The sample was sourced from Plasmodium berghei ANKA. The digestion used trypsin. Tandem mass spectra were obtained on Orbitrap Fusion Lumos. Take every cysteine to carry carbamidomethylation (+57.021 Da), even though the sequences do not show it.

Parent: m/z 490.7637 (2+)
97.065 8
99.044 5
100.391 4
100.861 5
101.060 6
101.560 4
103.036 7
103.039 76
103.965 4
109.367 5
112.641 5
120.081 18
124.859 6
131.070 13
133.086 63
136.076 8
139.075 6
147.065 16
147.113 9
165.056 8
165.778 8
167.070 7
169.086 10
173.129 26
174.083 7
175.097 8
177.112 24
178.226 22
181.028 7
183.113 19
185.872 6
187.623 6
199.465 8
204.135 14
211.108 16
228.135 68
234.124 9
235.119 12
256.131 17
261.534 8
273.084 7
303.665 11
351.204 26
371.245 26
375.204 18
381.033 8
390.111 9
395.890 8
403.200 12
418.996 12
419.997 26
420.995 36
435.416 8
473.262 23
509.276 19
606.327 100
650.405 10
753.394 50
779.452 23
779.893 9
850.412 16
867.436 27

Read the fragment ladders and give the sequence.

With m/z 490.7637 and charge 2+, the precursor has a neutral mass of 979.513 Da.

y ions, from the C-terminus, starting at water plus a proton (19.018):
y1 147.113: +128.095 = K
y2 204.135: +57.022 = G
y3 351.204: +147.069 = F
y5 509.276: +158.072 = a gap that may be A + S, or G + T (this step gives no order)
y6 606.327: +97.051 = P
y7 753.394: +147.067 = F
y8 867.436: +114.042 = N
From the last y ion up to MH+: 113.08 = L/I

b series (read from the N-terminus; start 1.007, a proton):
b2 228.135: +227.128 = a gap that may be A + R, or L/I + N, or Q + V (this step gives no order)
b3 375.204: +147.069 = F

Sequence with mass gaps: LNFP[158.072 Da]FGK. L stands for leucine or isoleucine, which have the same mass.

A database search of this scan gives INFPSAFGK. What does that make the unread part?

158.072 = SA (calculated 158.069)
Peptide mass: 979.513 Da (calculated).

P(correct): 0.99
Peak identities: 147.11 -> y1; 204.14 -> y2; 351.20 -> y3; 509.28 -> y5; 606.33 -> y6; 303.67 -> y6 2+; 753.39 -> y7; 867.44 -> y8; 228.14 -> b2; 375.20 -> b3; 850.41 -> y8-NH3; 211.11 -> b2-NH3; 256.13 -> int PSA; 403.20 -> int FPSA; 120.08 -> imm(F)